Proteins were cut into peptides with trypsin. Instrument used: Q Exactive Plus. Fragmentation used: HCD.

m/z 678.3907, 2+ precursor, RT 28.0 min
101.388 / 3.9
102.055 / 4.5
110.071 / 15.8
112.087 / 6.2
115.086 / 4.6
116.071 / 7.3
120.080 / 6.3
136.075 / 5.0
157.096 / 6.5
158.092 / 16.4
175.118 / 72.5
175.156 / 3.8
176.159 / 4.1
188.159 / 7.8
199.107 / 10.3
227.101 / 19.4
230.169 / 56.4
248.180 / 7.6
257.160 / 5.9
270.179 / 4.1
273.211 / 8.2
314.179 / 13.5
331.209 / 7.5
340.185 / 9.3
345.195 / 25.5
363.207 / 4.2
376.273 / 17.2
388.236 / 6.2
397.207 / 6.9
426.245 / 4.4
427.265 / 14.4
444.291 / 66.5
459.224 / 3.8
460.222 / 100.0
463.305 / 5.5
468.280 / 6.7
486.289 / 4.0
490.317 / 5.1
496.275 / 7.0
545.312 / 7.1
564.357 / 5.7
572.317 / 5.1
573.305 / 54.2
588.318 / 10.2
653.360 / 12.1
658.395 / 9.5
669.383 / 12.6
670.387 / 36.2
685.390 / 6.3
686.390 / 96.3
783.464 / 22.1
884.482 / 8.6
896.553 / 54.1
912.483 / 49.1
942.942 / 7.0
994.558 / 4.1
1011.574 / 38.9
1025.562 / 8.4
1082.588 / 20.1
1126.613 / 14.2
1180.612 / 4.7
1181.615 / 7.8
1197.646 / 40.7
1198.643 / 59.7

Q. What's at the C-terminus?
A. That is arginine (R).

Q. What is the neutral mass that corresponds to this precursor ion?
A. By the relation M = (m/z − 1.00728) × 2, M is 1354.767 Da.

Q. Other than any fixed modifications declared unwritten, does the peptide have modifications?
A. Yes, report a TMT 6/10/11-plex tag on the N-terminus.

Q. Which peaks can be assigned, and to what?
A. {"175.12": "y1 +R", "331.21": "y3 +GV", "444.29": "y4 +L", "670.39": "y6 +PE", "783.46": "y7 +L", "896.55": "y8 +I", "1011.57": "y9 +D", "345.20": "b1 +(tmt)-D", "460.22": "b2 +D", "573.31": "b3 +I", "686.39": "b4 +L", "912.48": "b6 +PE", "1025.56": "b7 +L", "1082.59": "b8 +G", "158.09": "y1-NH3", "257.16": "y2-NH3", "314.18": "y3-NH3", "427.27": "y4-NH3", "653.36": "y6-NH3", "994.56": "y9-NH3", "545.31": "a3", "658.40": "a4", "884.48": "a6", "669.38": "precursor-H2O^2", "157.10": "int GV", "199.11": "int PE-CO", "227.10": "int PE", "270.18": "int LGV", "340.19": "int LPE", "397.21": "int PELG", "496.28": "int PELGV", "102.06": "immonium E", "112.09": "immonium R-NH3", "230.17": "intact tag"}

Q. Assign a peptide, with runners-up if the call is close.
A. (tmt)-DDILPELGVR 0.99

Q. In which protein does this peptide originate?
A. Cysteine--tRNA ligase, cytoplasmic (CARS1, Q5F408), residues 619 to 628 (shared; other genes: 1).

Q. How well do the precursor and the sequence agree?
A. The theoretical value, m/z 678.3902, yields a relative error of +0.7 ppm.

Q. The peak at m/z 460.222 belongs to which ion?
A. The peak at m/z 460.222 is b2: the first 2 residues (DD), charge 1+.